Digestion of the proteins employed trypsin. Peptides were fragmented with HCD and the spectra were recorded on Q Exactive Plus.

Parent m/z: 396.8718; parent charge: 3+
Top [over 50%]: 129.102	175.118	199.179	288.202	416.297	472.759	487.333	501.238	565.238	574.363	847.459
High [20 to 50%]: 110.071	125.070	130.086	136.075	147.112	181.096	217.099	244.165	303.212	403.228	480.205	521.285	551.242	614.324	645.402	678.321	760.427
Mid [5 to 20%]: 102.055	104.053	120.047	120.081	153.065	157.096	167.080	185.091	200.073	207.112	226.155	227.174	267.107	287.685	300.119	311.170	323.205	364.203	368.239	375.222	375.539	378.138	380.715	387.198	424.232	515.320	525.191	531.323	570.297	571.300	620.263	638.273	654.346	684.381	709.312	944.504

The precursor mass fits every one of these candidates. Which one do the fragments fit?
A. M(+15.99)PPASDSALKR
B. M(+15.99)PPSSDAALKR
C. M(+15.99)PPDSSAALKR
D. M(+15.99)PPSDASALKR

D

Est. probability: 99%
Fragment assignments: 175.12 (y1) | 303.21 (y2) | 416.30 (y3) | 487.33 (y4) | 574.36 (y5) | 287.69 (y5^2+) | 645.40 (y6) | 323.21 (y6^2+) | 760.43 (y7) | 380.72 (y7^2+) | 847.46 (y8) | 424.23 (y8^2+) | 944.50 (y9) | 472.76 (y9^2+) | 521.29 (y10^2+) | 181.10 (b2-CH4SO) | 480.21 (b5-CH4SO) | 551.24 (b6-CH4SO) | 638.27 (b7-CH4SO) | 709.31 (b8-CH4SO) | 120.05 (a1) | 217.10 (a2) | 375.54 (precursor-CH4SO^3+) | 300.12 (int PSD) | 104.05 (immonium M)